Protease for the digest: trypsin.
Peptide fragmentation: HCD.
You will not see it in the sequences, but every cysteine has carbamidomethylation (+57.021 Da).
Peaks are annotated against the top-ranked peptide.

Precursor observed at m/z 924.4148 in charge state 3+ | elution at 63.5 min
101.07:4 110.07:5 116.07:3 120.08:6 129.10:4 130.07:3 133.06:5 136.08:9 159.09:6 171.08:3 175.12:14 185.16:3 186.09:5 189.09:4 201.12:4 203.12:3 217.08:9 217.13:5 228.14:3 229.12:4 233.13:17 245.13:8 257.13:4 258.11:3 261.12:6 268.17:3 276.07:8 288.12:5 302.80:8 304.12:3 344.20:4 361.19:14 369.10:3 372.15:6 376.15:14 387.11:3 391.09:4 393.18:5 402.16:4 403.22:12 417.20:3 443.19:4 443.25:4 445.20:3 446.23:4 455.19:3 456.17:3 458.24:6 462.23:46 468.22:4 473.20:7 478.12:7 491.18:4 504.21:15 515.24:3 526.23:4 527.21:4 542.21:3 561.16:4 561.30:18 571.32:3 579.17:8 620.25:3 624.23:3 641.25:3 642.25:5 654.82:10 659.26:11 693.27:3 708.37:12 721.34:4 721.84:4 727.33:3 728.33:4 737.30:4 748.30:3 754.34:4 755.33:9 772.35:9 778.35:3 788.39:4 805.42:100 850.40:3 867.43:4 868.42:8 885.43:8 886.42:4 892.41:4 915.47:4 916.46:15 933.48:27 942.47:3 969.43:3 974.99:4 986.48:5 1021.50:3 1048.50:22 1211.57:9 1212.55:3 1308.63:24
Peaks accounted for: 101.07: imm. Q, 120.08: imm. F, 136.08: imm. Y, 175.12: y(1), 186.09: AN internal, 189.09: a(2), 201.12: VT internal, 217.08: b(2), 217.13: PF-CO internal, 229.12: DL internal, 233.13: PY-CO internal, 245.13: PF internal, 257.13: ANA internal, 258.11: AAD internal, 261.12: PY internal, 276.07: DC internal, 288.12: b(3), 304.12: TSD internal, 344.20: PFV internal, 361.19: y(3), 372.15: DANA internal, 376.15: DPY internal, 391.09: DCD internal, 402.16: b(4), 403.22: y(7)++, 417.20: LTSD internal, 443.25: DLLT internal, 445.20: y(4)-NH3, 455.19: b(5)-H2O, 456.17: b(5)-NH3, 458.24: y(8)-H2O++, 462.23: y(4), 473.20: b(5), 478.12: SDCD internal, 491.18: DPYD internal, 504.21: PYDQ internal, 526.23: b(6)-H2O, 527.21: b(6)-NH3, 561.30: y(5), 641.25: b(7)-H2O, 642.25: b(7)-NH3, 654.82: y(11)++, 659.26: b(7), 708.37: y(6), 754.34: b(8)-H2O, 755.33: b(8)-NH3, 772.35: b(8), 788.39: y(7)-NH3, 805.42: y(7), 868.42: b(9)-NH3, 885.43: b(9), 915.47: y(8)-H2O, 916.46: y(8)-NH3, 933.48: y(8), 986.48: b(10), 1048.50: y(9), 1211.57: y(10), 1308.63: y(11)
Putative peptide: TDANAADLLTSDCDPYDQPFVTGT[Formyl]R
Confidence: 85%
Also possible: other - 15%
Modifications: formylation on T24
Theoretical neutral mass: 2770.2028 Da
Error: +7.1 ppm
Bonds covered: 18 of 24
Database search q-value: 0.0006
Measured neutral mass: 2770.223 Da